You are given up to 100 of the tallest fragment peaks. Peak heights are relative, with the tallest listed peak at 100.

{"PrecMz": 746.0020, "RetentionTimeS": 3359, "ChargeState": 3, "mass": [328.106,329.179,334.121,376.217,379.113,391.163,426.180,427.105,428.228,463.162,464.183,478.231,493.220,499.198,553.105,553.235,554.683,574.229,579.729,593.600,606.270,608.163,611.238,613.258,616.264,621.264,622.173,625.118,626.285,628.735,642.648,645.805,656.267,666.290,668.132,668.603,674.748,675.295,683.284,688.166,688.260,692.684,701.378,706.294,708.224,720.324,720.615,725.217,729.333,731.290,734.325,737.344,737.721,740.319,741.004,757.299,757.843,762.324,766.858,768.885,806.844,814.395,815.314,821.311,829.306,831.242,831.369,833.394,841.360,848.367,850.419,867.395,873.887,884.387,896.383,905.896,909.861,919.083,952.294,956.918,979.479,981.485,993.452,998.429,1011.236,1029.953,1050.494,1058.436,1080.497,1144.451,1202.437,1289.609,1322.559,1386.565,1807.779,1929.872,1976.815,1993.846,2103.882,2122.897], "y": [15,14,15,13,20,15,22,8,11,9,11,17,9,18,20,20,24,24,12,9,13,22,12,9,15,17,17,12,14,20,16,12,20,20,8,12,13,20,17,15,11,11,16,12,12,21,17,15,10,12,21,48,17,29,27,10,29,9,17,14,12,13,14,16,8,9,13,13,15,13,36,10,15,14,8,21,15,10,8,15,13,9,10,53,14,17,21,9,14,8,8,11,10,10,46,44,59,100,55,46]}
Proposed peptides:
1. IEWM[Oxidation]ESHQEAELEDFQAK (prob. 0.90)
Modified residues: oxidation on M4 | Calculated monoisotopic mass: 2234.9790 Da | Mass error: +2.3 ppm | Intensity explained: 30% | Bonds covered: 7 of 17 | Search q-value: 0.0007 | Order not fixed by the main ion series: M4-E9, E13-K18
Assignments: [(329.179, "y3-NH3"), (391.163, "int(DFQ)"), (463.162, "int(EWM[Oxidation])"), (645.805, "y11-NH3^2"), (720.324, "y6-NH3"), (737.344, "y6"), (740.319, "p-NH3^3"), (757.843, "y13-NH3^2"), (833.394, "y7-NH3"), (850.419, "y7"), (979.479, "y8"), (1050.494, "y9"), (1289.609, "y11-H2O"), (1322.559, "b11-CH4SO"), (1386.565, "b11"), (1807.779, "y15"), (1976.815, "y16-NH3"), (1993.846, "y16"), (2122.897, "y17")]

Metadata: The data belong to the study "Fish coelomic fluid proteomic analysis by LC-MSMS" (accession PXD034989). Whole fluids stacked on NuPAGE gel and in-gel trypsin digested; HPLC fractions digested in solution. nanoLC on Aurora C18 column with 120 min (fluids) or 40 min (fractions) gradient, timsTOF Pro PASEF DDA. The protease here was trypsin. Measurements were performed with timsTOF Pro as the instrument.